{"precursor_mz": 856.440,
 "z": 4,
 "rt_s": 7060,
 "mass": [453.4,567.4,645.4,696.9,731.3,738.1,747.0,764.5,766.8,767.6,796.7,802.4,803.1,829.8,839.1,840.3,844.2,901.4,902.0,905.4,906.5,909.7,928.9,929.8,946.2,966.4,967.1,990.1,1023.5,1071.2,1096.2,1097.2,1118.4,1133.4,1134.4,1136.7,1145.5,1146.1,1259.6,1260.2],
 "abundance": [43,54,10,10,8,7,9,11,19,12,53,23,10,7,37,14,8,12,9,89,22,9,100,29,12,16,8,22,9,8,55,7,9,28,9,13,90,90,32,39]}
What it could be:
1) VMQQAFDYLDAPILTIAGKDVPMPYAANLEK, probability 0.90
Mods: none
Theoretical neutral mass: 3421.7302 Da
Backbone bonds with an ion: 6 of 30
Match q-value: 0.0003
Residues whose order the peaks leave open: V1-A11, P12-L14, T15-A17, G18-V21, P22-M23, P24-Y25, A26-K31
Assigned peaks: 453.4 (y8++); 567.4 (y10++); 645.4 (y6); 766.8 (y14++); 802.4 (y15++ or b7-H2O); 905.4 (y8); 906.5 (y8 13C); 909.7 (y17++); 946.2 (b17++); 966.4 (y18++ or b8-NH3); 1071.2 (y20++); 1096.2 (b20++ or b9); 1133.4 (y10); 1134.4 (y10 13C); 1136.7 (b21-H2O++); 1145.5 (b21++); 1259.6 (b23++)

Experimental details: Digested with trypsin. Note that the data were acquired on LTQ Orbitrap with CID fragmentation. Low-resolution MS/MS; allow 0.5 m/z on fragment masses.